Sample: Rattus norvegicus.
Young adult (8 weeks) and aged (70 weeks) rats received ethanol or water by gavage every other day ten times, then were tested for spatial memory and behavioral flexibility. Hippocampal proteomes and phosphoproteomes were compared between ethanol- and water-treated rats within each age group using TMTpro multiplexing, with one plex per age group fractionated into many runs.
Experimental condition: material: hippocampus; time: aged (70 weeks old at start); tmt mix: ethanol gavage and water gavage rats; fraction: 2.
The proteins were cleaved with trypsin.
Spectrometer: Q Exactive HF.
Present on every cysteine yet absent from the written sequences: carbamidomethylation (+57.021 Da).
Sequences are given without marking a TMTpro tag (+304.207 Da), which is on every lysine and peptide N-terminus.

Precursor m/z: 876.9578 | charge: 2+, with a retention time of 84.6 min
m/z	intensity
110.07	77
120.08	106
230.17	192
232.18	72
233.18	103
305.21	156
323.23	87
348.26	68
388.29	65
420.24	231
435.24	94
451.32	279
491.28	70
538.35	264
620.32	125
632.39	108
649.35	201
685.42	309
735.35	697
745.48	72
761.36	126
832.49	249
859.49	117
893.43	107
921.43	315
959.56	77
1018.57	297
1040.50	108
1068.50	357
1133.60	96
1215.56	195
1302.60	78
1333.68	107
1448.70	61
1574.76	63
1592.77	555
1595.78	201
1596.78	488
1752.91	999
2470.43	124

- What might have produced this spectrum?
  DAEDWFFSK
Certainty: almost certain, 99%

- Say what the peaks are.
  451.32 = y1, 538.35 = y2, 685.42 = y3, 832.49 = y4, 1018.57 = y5, 1133.60 = y6, 1333.68 = y8, 420.24 = b1, 491.28 = b2, 620.32 = b3, 735.35 = b4, 921.43 = b5, 1068.50 = b6, 1215.56 = b7, 1302.60 = b8, 893.43 = a5, 1040.50 = a6, 1752.91 = precursor, 120.08 = imm F, 305.21 = intact tag

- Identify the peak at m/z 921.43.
  What appears at m/z 921.43 is b5, namely the first 5 residues (DAEDW), charge 1+.

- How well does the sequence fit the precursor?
  m/z (calc) = 876.9581; error = -0.3 ppm.

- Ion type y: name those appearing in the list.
  y1, y2, y3, y4, y5, y6 and y8.